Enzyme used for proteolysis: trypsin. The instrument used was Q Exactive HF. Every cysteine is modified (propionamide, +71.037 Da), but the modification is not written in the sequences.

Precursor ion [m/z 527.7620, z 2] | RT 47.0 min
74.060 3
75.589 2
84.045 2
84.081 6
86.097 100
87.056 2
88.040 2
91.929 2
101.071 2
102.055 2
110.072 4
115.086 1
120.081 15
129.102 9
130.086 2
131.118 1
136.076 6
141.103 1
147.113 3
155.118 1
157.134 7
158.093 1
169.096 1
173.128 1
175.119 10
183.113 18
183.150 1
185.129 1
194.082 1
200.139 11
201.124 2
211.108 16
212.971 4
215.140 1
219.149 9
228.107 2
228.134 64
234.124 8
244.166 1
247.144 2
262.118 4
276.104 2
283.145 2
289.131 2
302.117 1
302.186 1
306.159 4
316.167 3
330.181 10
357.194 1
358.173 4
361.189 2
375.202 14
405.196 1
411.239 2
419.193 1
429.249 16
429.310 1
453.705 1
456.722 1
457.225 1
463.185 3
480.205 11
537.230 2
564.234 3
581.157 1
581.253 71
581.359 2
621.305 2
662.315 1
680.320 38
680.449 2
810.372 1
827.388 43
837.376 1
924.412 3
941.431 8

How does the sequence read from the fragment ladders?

Precursor neutral mass is 1053.509 Da (m/z 527.7620, charge state 2+).

Take water plus a proton (19.018) as the start and read the y series from the C-terminus:
y1 175.119: +156.101 = R
y2 306.159: +131.040 = M
y3 480.205: +174.046 = C(+71.04)
y4 581.253: +101.048 = T
y5 680.320: +99.067 = V
y6 827.388: +147.068 = F
y7 941.431: +114.043 = N
The gap from the last y ion to the whole peptide (MH+) is 113.09, which corresponds to L/I

The b series goes from the N-terminus, and its starting value is a proton (1.007):
b2 228.134: +227.127 = a gap that could be A + R, or L/I + N, or Q + V
b3 375.202: +147.068 = F

Peptide: LNFVTCMR | calculated mass: 1053.510 Da. The steps do not tell L from I, so the letters chosen there are not shown by the ladders.

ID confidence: secure, 99%
Identified fragments: 74.060 = Imm-T | 86.097 = Imm-L/I | 87.056 = Imm-N | 120.081 = Imm-F | 158.093 = y1-NH3 | 173.128 = int. VT-CO | 175.119 = y1 | 183.113 = int. VT-H2O | 200.139 = a2 | 201.124 = int. VT | 211.108 = b2-NH3 | 219.149 = int. FV-CO | 228.134 = b2 | 234.124 = int. NF-CO | 247.144 = int. FV | 262.118 = int. NF | 289.131 = y2-NH3 | 306.159 = y2 | 357.194 = b3-H2O | 358.173 = b3-NH3 | 375.202 = b3 | 405.196 = y6-H2O++ | 480.205 = y3 | 581.253 = y4 | 662.315 = y5-H2O | 680.320 = y5 | 827.388 = y6 | 924.412 = y7-NH3 | 941.431 = y7